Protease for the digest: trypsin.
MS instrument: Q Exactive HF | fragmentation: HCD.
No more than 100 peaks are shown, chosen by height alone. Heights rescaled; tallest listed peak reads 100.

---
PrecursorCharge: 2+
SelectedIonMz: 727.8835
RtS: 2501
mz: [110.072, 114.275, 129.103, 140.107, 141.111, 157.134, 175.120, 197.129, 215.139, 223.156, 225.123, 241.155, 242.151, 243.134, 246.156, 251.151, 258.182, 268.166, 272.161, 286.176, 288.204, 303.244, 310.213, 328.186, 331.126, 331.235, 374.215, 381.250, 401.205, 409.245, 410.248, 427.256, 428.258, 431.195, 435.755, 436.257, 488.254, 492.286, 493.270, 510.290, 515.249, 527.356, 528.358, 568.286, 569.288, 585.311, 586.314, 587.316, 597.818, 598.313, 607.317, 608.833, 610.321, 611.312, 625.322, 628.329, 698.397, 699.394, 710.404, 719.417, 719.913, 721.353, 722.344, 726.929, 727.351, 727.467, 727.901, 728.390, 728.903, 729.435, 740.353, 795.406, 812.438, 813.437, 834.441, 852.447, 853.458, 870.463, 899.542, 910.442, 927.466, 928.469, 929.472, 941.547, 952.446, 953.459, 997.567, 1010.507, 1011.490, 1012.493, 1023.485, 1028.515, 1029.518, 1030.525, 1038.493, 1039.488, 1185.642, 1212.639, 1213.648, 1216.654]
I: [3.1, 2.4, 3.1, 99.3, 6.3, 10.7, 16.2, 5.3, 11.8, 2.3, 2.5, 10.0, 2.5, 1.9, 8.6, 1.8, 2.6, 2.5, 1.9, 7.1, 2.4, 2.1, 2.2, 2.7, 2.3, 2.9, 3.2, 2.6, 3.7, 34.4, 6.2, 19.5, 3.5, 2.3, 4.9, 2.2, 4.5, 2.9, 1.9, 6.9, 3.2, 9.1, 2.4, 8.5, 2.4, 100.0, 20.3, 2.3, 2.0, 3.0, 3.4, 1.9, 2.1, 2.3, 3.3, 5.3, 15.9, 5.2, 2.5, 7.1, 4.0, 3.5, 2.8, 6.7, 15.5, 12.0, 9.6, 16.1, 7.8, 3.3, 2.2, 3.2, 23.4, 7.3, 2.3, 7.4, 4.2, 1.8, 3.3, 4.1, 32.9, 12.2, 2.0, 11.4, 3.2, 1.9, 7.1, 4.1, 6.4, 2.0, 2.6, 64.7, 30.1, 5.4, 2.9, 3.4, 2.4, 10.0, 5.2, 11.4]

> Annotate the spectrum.
175.120 = y1 +R, 246.156 = y2 +A, 374.215 = y3 +Q, 488.254 = y4 +N, 585.311 = y5 +P, 698.397 = y6 +L, 812.438 = y7 +N, 927.466 = y8 +D, 1028.515 = y9 +T, 1212.639 = y10 +K(+56.03), 243.134 = b2 +EL, 427.256 = b3 +K(+56.03), 870.463 = b7, 568.286 = y5-NH3, 795.406 = y7-NH3, 910.442 = y8-NH3, 1010.507 = y9-H2O, 1011.490 = y9-NH3, 597.818 = y10-H2O 2+, 598.313 = y10-NH3 2+, 225.123 = b2-H2O, 409.245 = b3-H2O, 510.290 = b4-H2O, 625.322 = b5-H2O, 740.353 = b6-NH3, 852.447 = b7-H2O, 215.139 = a2, 258.182 = internal K(+56.03)T-CO, 268.166 = internal K(+56.03)T-H2O, 286.176 = internal K(+56.03)T, 331.126 = internal TDN, 401.205 = internal K(+56.03)TD, 515.249 = internal K(+56.03)TDN, 410.248 = b3-H2O isotope, 428.258 = b3 isotope, 569.288 = y5-NH3 isotope, 586.314 = y5 isotope, 587.316 = y5 2nd isotope, 699.394 = y6 isotope, 813.437 = y7 isotope, 928.469 = y8 isotope, 929.472 = y8 2nd isotope, 1012.493 = y9-NH3 isotope, 1029.518 = y9 isotope, 1030.525 = y9 2nd isotope, 1213.648 = y10 isotope

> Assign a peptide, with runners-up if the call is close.
1) ELK(+56.03)TDNLPNQAR, probability 0.90